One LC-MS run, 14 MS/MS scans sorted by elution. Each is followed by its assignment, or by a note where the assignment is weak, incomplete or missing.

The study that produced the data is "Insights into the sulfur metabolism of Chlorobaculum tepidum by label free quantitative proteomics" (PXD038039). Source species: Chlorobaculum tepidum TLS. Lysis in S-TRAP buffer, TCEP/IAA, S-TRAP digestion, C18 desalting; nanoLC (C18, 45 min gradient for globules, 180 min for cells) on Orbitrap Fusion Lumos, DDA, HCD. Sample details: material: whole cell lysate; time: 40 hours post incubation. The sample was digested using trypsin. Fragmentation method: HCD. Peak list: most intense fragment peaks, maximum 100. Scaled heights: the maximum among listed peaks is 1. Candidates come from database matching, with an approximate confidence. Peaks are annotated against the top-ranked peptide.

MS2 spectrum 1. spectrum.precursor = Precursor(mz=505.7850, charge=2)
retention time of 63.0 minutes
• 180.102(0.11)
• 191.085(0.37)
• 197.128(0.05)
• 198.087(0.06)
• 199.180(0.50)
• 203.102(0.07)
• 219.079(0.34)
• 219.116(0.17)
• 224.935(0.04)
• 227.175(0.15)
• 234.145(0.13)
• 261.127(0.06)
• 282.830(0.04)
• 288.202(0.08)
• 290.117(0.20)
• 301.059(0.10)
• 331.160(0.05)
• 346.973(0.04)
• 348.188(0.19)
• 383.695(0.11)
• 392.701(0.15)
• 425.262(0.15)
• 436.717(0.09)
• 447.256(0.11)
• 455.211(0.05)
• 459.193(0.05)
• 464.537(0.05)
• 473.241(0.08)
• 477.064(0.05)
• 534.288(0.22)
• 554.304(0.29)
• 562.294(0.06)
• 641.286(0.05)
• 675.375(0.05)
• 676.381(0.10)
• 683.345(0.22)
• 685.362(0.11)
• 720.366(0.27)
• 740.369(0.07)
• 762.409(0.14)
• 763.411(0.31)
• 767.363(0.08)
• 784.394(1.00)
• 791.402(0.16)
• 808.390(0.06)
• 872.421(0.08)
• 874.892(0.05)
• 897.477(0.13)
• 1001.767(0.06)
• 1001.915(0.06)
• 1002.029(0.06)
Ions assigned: 199.180 is a2 | 227.175 is b2 | 288.202 is y2 | 383.695 is y6-H2O^2+ | 392.701 is y6^2+ | 425.262 is y3 | 554.304 is y4 | 683.345 is y5 | 767.363 is y6-NH3 | 784.394 is y6 | 897.477 is y7
Candidate: LLTEEHIR 99%
Chemical formula: C44H75N13O14
Theoretical neutral mass: 1009.5556 Da
Intensity explained: 39%
Taxon: Chlorobaculum tepidum
Further peaks fit a co-eluting peptide: M(ox)AAWSVNSK/2 at m/z 505.24, with 219.079 is b2 | 234.145 is y2 | 290.117 is b3 | 348.188 is y3 | 447.256 is y4 | 534.288 is y5 | 720.366 is y6 | 791.402 is y7

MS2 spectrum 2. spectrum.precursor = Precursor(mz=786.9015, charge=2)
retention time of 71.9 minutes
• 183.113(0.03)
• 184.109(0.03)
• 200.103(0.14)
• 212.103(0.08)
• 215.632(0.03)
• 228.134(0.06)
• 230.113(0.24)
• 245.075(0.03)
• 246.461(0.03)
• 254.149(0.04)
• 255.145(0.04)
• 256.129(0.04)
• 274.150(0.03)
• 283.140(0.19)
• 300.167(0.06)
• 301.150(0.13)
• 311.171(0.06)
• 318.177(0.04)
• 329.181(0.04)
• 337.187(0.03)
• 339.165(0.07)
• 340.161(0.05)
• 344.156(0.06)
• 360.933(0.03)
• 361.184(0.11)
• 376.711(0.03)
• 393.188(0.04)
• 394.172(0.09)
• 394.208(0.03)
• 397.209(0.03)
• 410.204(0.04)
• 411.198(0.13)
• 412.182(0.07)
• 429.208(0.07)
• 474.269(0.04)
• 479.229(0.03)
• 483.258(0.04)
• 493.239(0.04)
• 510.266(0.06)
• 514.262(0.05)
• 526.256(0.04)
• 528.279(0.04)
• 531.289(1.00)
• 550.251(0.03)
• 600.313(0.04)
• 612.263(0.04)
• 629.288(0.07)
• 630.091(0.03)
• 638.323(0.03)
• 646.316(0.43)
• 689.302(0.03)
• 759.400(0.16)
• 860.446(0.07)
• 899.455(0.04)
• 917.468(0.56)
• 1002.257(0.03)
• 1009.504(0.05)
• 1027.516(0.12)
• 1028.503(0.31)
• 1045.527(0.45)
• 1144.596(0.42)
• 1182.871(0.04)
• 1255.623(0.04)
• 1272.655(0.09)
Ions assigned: 283.140 is b3-H2O | 301.150 is b3 | 638.323 is b6 | 899.455 is b8 | 917.468 is y8-H2O | 1255.623 is y11-NH3 | 1272.655 is y11
Candidate: GKDSHLNFDVELAK 60%

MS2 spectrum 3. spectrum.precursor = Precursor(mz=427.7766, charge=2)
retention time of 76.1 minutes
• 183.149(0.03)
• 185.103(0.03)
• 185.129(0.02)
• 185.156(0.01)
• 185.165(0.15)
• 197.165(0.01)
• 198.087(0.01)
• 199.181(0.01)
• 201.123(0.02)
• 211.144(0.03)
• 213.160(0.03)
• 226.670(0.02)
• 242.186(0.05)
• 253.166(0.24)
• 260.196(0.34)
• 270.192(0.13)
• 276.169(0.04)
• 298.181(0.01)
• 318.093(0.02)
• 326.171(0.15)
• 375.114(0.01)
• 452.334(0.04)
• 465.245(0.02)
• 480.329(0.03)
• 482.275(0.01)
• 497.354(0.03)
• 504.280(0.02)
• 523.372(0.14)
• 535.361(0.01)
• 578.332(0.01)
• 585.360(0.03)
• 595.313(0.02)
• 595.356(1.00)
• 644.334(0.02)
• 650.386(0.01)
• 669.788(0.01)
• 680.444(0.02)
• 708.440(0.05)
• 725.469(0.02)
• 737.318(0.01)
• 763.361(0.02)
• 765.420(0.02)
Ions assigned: 183.149 is internal PL-CO | 211.144 is internal PL | 242.186 is y2-H2O | 253.166 is b2-NH3 | 260.196 is y2 | 270.192 is b2 | 298.181 is b5^2+ | 326.171 is internal PLD | 452.334 is a4 | 480.329 is b4 | 482.275 is internal RPLD | 578.332 is b5-NH3 | 585.360 is y5 | 595.356 is b5 | 680.444 is a6 | 708.440 is b6
Candidate: IRPLDIK 95%
Chemical formula: C39H71N11O10
Theoretical neutral mass: 853.5385 Da
Intensity explained: 75%
Taxon: Chlorobaculum tepidum

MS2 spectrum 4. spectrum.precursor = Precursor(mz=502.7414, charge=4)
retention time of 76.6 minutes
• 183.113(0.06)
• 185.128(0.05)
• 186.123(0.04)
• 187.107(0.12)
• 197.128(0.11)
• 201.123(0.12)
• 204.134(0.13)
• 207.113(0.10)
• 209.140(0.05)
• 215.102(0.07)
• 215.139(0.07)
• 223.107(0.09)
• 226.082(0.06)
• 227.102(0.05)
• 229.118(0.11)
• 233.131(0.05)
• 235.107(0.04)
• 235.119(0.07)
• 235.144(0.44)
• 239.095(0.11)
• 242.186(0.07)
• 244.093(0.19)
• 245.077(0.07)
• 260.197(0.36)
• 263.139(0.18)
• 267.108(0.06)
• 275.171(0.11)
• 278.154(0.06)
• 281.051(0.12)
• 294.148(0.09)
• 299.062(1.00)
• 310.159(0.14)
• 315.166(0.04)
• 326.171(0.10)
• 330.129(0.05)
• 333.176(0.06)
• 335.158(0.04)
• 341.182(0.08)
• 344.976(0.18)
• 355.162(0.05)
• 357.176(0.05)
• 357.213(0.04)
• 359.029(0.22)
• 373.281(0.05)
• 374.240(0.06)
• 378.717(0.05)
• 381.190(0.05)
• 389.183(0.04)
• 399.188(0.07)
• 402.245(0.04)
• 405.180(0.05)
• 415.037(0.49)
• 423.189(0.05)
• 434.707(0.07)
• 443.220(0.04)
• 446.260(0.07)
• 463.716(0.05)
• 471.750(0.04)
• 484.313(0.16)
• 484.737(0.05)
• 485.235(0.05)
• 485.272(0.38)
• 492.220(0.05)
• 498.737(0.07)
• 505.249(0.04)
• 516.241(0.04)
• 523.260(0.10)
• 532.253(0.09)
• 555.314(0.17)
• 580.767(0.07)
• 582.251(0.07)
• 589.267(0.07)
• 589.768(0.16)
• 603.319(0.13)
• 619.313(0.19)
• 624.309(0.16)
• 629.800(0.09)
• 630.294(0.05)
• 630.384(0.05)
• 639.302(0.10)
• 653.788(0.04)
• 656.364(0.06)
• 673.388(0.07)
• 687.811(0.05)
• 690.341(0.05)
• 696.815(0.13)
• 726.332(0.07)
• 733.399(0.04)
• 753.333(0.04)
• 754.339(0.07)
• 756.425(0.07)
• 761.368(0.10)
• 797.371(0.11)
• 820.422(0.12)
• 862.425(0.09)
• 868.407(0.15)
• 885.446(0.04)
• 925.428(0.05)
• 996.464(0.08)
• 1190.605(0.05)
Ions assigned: 235.144 is a2 | 263.139 is b2 | 294.148 is y2 | 310.159 is y5^2+ | 405.180 is y3-H2O | 423.189 is y3 | 555.314 is y5-CH4SO | 619.313 is y5 | 629.800 is b12^2+ | 687.811 is y12-NH3^2+ | 885.446 is y8-CH4SO | 1190.605 is y11-CH4SO
Candidate: VYAGPEHPHAAQMPVEM(ox)K 90%
Chemical formula: C88H134N24O26S2
Theoretical neutral mass: 2006.9343 Da
Intensity explained: 15%
Taxon: Chlorobaculum tepidum

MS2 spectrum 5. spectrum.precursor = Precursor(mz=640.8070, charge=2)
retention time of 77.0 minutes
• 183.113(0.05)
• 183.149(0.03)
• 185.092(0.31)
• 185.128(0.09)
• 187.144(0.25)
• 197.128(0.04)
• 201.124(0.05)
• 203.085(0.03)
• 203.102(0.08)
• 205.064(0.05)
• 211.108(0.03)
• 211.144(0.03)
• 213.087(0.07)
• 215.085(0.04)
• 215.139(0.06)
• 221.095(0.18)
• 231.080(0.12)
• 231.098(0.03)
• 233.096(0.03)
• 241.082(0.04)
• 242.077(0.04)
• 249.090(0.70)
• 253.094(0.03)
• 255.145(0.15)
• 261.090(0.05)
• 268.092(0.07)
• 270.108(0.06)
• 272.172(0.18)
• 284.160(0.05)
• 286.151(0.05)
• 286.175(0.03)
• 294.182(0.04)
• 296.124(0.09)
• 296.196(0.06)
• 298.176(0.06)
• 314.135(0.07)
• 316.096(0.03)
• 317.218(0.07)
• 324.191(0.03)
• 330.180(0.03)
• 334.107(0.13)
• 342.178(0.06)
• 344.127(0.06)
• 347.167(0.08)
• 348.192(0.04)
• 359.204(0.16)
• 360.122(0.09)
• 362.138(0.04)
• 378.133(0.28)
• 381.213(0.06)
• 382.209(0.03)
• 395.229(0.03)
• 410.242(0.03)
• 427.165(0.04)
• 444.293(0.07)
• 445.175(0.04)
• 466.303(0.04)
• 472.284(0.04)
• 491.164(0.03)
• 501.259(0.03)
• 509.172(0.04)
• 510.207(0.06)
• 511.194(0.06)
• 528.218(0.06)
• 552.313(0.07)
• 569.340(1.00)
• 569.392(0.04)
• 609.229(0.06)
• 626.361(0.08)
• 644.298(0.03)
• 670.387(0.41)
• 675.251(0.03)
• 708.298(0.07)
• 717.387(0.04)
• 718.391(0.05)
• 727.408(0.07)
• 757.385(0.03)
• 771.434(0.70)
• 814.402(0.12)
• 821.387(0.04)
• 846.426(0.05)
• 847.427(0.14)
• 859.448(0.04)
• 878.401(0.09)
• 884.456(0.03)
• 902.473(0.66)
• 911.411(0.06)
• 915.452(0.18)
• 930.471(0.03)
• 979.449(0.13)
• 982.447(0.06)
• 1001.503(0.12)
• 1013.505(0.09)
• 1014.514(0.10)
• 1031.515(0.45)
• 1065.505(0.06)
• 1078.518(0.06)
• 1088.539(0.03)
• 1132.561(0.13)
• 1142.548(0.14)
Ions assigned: 183.113 is internal LS-H2O | 183.149 is internal PL-CO | 185.092 is b2-CH4SO | 201.124 is internal LS | 203.102 is internal TT | 211.144 is internal PL | 213.087 is internal TE-H2O | 215.085 is internal MT-H2O | 221.095 is a2 | 231.080 is b2-H2O | 231.098 is internal TE | 233.096 is internal MT | 249.090 is b2 | 255.145 is y2-NH3 | 261.090 is internal EM | 272.172 is y2 | 298.176 is internal PLS | 314.135 is b3-CH4SO | 342.178 is y3-NH3 | 344.127 is internal TEM-H2O | 359.204 is y3 | 360.122 is b3-H2O | 362.138 is internal TEM | 378.133 is b3 | 395.229 is internal PLSP | 445.175 is b4-CH4SO | 472.284 is y4 | 491.164 is b4-H2O | 509.172 is b4 | 552.313 is y5-NH3 | 569.340 is y5 | 670.387 is y6 | 771.434 is y7 | 884.456 is y8-H2O | 902.473 is y8 | 1013.505 is y9-H2O | 1014.514 is y9-H2O isotope | 1031.515 is y9 | 1132.561 is y10
Candidate: M(ox)TEMTTPLSPR as its M+1 isotope 90%
Chemical formula: C52H90N14O19S2
Theoretical neutral mass: 1278.5948 Da
Intensity explained: 64%
Further peaks fit a co-eluting peptide: TIAM(ox)EGTDGLVR/2 at m/z 639.82, with 215.139 is b2 | 286.175 is b3 | 444.293 is y4 | 717.387 is y7 | 846.426 is y8

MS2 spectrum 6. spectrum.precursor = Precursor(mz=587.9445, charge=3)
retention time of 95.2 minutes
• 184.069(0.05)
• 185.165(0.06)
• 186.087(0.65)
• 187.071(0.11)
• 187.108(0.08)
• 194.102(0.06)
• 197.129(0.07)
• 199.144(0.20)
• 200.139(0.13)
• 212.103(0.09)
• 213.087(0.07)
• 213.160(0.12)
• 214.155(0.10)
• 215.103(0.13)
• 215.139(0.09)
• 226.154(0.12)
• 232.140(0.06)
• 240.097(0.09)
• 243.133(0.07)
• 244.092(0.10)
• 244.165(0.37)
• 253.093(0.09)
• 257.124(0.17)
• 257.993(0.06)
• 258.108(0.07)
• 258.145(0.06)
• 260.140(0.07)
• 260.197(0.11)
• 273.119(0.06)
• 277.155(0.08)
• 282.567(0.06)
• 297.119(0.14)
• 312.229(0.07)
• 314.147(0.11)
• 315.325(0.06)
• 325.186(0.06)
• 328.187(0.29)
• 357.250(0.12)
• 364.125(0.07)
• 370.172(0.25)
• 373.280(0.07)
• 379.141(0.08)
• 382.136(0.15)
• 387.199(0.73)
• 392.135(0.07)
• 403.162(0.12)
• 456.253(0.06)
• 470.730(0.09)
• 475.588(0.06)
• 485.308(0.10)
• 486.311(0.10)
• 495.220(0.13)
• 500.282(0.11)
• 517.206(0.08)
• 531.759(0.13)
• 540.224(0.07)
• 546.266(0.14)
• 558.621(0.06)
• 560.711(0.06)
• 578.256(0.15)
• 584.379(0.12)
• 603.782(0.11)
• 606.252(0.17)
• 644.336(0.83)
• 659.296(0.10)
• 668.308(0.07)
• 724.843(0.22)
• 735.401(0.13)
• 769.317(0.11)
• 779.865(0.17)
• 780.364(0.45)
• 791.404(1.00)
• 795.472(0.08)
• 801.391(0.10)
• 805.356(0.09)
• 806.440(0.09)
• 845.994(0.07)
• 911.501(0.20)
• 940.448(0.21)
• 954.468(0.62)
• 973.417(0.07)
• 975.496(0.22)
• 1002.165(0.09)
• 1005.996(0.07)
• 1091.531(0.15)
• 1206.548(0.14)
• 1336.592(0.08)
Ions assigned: 186.087 is b2 | 194.102 is y3^2+ | 213.087 is internal PD | 215.139 is internal LE-CO | 243.133 is internal LE | 253.093 is internal DH | 257.124 is internal QQ | 258.145 is internal GSI | 273.119 is y2-NH3 | 297.119 is b3-NH3 | 314.147 is b3 | 364.125 is internal EDH-H2O | 370.172 is y3-NH3 | 382.136 is internal EDH | 387.199 is y3 | 495.220 is internal LEDH | 500.282 is y4 | 546.266 is y9^2+ | 603.782 is y10^2+ | 644.336 is y6 | 659.296 is y11-H2O^2+ | 668.308 is y11^2+ | 724.843 is y12^2+ | 779.865 is y13-H2O^2+ | 780.364 is y13-NH3^2+ | 791.404 is y7 | 954.468 is y8 | 1091.531 is y9 | 1206.548 is y10
Candidate: GQQLEDHYFGSIPDR 99%
Chemical formula: C77H112N22O26
Theoretical neutral mass: 1760.8118 Da
Intensity explained: 53%
Taxon: Chlorobaculum tepidum

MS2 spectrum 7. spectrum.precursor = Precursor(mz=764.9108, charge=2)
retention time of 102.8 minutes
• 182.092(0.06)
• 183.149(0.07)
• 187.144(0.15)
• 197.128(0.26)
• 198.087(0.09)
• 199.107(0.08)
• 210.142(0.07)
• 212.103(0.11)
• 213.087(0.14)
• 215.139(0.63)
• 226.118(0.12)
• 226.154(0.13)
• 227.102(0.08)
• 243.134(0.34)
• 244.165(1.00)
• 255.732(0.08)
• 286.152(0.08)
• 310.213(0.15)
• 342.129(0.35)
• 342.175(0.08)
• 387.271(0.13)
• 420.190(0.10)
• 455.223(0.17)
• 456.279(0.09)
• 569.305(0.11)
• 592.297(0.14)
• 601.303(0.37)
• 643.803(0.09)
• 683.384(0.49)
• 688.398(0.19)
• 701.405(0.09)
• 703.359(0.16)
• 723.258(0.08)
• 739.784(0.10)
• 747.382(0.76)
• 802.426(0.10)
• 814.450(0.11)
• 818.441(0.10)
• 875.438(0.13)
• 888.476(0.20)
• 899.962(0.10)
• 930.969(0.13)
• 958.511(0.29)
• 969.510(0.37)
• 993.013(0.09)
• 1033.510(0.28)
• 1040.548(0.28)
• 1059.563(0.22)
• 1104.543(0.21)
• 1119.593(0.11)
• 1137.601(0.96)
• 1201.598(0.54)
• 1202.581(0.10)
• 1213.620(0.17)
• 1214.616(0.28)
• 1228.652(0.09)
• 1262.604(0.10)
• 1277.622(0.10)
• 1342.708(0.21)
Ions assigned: 187.144 is a2 | 197.128 is b2-H2O | 215.139 is b2 | 226.118 is internal PAG | 310.213 is b3-H2O | 455.223 is internal PAGTQ | 569.305 is y11-CH4SO^2+ | 592.297 is y11-H2O^2+ | 601.303 is y11^2+ | 683.384 is y6-CH4SO | 747.382 is y6 | 875.438 is y7 | 969.510 is y9-CH4SO | 1033.510 is y9 | 1040.548 is y10-CH4SO | 1104.543 is y10 | 1137.601 is y11-CH4SO | 1201.598 is y11
Candidate: LTIPAGTQPNTM(ox)LR 90%
Chemical formula: C65H113N19O21S
Theoretical neutral mass: 1527.8079 Da
Intensity explained: 49%
Taxon: Chlorobaculum tepidum

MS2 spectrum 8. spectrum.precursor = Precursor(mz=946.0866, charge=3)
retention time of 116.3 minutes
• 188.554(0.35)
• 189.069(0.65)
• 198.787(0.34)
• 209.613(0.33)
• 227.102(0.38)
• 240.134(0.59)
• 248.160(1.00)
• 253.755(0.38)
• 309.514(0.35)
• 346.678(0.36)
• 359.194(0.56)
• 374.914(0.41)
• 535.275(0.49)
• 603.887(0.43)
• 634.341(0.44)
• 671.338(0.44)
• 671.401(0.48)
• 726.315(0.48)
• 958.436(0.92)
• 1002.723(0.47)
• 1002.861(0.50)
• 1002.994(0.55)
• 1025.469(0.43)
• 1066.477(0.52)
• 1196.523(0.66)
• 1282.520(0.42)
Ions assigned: 189.069 is b2 | 248.160 is y2 | 359.194 is y3-H2O | 535.275 is y5 | 634.341 is y6 | 958.436 is y17^2+ | 1066.477 is y19^2+
Candidate: GMGSLGAMSEPEGSSDRYFQDVSAETK 60%

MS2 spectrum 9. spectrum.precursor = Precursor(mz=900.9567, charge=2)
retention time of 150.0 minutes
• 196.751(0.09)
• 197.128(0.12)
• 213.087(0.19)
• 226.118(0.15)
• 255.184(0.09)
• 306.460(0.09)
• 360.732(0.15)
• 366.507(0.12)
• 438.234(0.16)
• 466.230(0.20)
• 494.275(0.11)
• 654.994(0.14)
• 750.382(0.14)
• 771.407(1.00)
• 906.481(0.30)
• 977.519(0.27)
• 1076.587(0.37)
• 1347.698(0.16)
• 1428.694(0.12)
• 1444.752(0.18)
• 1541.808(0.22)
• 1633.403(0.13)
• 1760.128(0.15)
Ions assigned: 213.087 is internal PD | 226.118 is internal QP | 466.230 is internal PPDGV | 750.382 is y7 | 771.407 is y16^2+ | 906.481 is y9 | 977.519 is y10 | 1076.587 is y11 | 1347.698 is y14 | 1444.752 is y15 | 1541.808 is y16
Candidate: MQPPDGVVAGVVNAFGSR 90%
Chemical formula: C78H125N23O24S
Theoretical neutral mass: 1799.8989 Da
Intensity explained: 68%
Taxon: Chlorobaculum tepidum

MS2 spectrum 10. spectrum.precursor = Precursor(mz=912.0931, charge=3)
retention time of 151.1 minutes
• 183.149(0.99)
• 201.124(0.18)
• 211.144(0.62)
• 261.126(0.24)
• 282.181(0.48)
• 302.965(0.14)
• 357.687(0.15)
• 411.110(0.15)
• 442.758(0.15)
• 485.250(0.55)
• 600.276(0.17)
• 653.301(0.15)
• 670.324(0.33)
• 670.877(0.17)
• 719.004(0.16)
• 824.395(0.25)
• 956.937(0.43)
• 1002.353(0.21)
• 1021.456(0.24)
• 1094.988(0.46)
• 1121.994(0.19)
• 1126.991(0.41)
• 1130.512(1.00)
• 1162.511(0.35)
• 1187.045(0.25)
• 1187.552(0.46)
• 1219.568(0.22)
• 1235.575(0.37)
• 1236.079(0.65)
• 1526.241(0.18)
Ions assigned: 201.124 is b2 | 485.250 is y3 | 600.276 is y4 | 1094.988 is y18-CH4SO^2+ | 1126.991 is y18^2+ | 1130.512 is y19-CH4SO^2+ | 1162.511 is y19^2+
Candidate: SLPLAFESEELDRM(ox)ENSGLDFYR 60%

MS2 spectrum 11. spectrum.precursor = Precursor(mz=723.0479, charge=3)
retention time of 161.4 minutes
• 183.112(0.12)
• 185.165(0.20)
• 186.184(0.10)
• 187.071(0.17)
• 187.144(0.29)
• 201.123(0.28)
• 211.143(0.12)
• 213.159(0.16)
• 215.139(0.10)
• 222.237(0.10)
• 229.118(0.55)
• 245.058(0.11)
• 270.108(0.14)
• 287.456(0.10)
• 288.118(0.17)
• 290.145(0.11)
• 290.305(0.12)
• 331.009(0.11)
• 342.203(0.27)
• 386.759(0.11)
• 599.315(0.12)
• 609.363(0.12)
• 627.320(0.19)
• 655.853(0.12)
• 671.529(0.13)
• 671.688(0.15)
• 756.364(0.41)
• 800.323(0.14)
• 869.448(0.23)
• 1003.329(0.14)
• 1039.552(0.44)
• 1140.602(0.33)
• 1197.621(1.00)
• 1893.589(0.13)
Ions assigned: 185.165 is internal IV-CO | 187.071 is internal EG | 187.144 is internal TL-CO | 201.123 is a2 | 213.159 is internal IV | 215.139 is internal TL | 229.118 is b2 | 270.108 is internal GET-H2O | 288.118 is internal GET | 290.145 is y2 | 342.203 is b3 | 599.315 is y11^2+ | 627.320 is y5 | 655.853 is y12^2+ | 869.448 is y7 | 1039.552 is y9 | 1140.602 is y10 | 1197.621 is y11
Candidate: LDIVEGETLGTGLIESLHDR 99%
Chemical formula: C93H155N25O34
Theoretical neutral mass: 2166.1168 Da
Intensity explained: 69%
Taxon: Chlorobaculum tepidum

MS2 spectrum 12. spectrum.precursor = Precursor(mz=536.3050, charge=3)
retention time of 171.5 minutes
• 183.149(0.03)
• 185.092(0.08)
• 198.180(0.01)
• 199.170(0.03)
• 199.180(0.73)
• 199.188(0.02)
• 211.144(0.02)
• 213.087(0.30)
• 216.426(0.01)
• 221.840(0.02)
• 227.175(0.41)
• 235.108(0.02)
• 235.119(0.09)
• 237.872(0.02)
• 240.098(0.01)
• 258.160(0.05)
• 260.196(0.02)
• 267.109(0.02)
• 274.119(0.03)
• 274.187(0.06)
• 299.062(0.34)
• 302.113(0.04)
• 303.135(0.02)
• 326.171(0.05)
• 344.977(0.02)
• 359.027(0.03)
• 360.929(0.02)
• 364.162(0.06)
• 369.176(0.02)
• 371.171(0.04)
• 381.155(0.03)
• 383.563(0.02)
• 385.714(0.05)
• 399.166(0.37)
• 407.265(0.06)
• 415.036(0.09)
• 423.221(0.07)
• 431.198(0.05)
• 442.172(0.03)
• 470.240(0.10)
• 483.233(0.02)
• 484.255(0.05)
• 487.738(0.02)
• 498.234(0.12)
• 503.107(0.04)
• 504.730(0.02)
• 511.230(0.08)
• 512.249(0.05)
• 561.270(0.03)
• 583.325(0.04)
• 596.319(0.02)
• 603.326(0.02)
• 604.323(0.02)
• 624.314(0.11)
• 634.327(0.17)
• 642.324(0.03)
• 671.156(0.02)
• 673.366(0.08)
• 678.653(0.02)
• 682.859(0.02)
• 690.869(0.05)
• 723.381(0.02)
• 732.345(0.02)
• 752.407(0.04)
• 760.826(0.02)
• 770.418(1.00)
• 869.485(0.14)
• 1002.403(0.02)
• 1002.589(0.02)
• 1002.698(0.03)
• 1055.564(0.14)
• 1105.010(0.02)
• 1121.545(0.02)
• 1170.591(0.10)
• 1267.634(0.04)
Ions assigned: 183.149 is internal LP-CO | 185.092 is internal PD-CO | 199.180 is a2 | 211.144 is internal LP | 213.087 is internal PD | 227.175 is b2 | 235.119 is internal PH | 260.196 is y2 | 267.109 is internal HE | 274.119 is internal DW-CO | 302.113 is internal DW | 326.171 is internal LPD | 364.162 is internal PHE | 385.714 is y6^2+ | 399.166 is internal PDW | 407.265 is y3 | 423.221 is y10^3+ | 498.234 is internal PDWV | 511.230 is internal PHEF | 512.249 is internal LPDW | 624.314 is internal PHEFL | 634.327 is y10^2+ | 673.366 is y5 | 690.869 is y11^2+ | 732.345 is internal PDWVPH | 752.407 is y6-H2O | 770.418 is y6 | 869.485 is y7 | 1055.564 is y8 | 1170.591 is y9 | 1267.634 is y10
Candidate: IILPDWVPHEFLK 99%
Chemical formula: C80H119N17O18
Theoretical neutral mass: 1605.8919 Da
Intensity explained: 74%
Taxon: Chlorobaculum tepidum

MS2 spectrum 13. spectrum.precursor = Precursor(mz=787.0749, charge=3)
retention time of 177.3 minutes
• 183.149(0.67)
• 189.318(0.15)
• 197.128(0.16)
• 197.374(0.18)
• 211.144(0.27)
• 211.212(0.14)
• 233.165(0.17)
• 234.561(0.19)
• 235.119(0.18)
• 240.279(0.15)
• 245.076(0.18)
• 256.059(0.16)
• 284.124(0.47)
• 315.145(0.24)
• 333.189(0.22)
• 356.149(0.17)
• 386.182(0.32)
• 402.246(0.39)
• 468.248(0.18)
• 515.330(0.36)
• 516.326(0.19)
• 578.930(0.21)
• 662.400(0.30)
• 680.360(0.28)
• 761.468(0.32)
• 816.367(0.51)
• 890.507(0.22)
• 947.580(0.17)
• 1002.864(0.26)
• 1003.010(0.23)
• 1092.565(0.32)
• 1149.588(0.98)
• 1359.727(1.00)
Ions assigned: 183.149 is internal PI-CO | 211.144 is internal PI | 245.076 is internal DE | 284.124 is internal PGE | 315.145 is b2 | 386.182 is b3 | 402.246 is y4 | 468.248 is internal PGEIA | 515.330 is y5 | 662.400 is y6 | 680.360 is y13^2+ | 761.468 is y7 | 816.367 is b7 | 890.507 is y8 | 1092.565 is y10 | 1149.588 is y11 | 1359.727 is y13
Candidate: WQAFPGEIAPIGSDEVFLGGLR 99%
Chemical formula: C110H163N27O31
Theoretical neutral mass: 2358.2008 Da
Intensity explained: 71%
Taxon: Chlorobaculum tepidum

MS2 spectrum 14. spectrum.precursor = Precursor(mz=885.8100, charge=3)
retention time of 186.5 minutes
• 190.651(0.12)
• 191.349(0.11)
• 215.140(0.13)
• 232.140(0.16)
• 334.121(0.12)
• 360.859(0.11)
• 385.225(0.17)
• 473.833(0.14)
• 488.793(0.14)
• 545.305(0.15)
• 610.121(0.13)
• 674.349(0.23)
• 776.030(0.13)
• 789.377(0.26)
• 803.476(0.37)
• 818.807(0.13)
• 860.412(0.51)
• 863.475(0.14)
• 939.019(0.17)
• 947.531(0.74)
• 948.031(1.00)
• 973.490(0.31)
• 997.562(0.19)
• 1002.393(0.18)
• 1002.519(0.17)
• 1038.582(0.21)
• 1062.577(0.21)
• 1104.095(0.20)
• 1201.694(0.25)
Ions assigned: 385.225 is b3 | 803.476 is y7 | 863.475 is y16^2+ | 939.019 is y18-NH3^2+ | 947.531 is y18^2+ | 948.031 is y18^2+ isotope | 1062.577 is y20^2+ | 1201.694 is y11
Candidate: VVWM(ox)MVPAGRPVDAVIDGLTPFLR 80% or VVWMM(ox)VPAGRPVDAVIDGLTPFLR 10%
Taxon: Chlorobaculum tepidum